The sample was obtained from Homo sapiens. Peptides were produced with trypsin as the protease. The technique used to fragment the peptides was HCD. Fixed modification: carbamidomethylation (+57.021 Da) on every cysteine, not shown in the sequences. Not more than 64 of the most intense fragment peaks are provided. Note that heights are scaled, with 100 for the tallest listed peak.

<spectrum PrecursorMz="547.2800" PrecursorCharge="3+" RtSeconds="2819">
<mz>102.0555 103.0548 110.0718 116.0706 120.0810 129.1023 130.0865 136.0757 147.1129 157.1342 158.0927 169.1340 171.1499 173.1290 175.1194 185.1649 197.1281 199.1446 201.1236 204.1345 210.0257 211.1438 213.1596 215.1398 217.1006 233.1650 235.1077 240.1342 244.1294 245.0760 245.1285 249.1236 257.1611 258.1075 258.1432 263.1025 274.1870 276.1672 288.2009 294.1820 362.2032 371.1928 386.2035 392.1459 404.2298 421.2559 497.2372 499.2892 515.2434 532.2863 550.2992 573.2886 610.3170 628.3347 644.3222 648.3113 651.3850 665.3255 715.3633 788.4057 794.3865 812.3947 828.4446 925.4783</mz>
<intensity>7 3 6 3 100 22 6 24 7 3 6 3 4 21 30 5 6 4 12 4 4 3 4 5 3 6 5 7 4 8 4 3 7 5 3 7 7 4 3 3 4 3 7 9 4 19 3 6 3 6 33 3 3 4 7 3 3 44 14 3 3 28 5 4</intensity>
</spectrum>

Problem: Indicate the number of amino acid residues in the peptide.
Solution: Peptide length = 14 residues.

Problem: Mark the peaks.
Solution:
mz,ion
175.1194,y1
274.1870,y2
421.2559,y3
550.2992,y4
665.3255,y5
812.3947,y6
925.4783,y7
201.1236,b2
573.2886,b5
644.3222,b6
715.3633,b7
828.4446,b8
158.0927,y1-NH3
257.1611,y2-NH3
404.2298,y3-NH3
532.2863,y4-H2O
794.3865,y6-H2O
173.1290,a2
235.1077,FD-CO internal
240.1342,EK-H2O internal
244.1294,KD internal
245.0760,DE internal
258.1075,DAA internal
258.1432,EK internal
263.1025,FD internal
371.1928,DAAL internal
386.2035,KDAA internal
392.1459,FDE internal
102.0555,E immonium
120.0810,F immonium

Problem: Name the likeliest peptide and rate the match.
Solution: SLEKDAALFDEFVR (very high, 99%)

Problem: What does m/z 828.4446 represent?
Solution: m/z 828.4446 = b8; the first 8 residues (SLEKDAAL), charge 1+.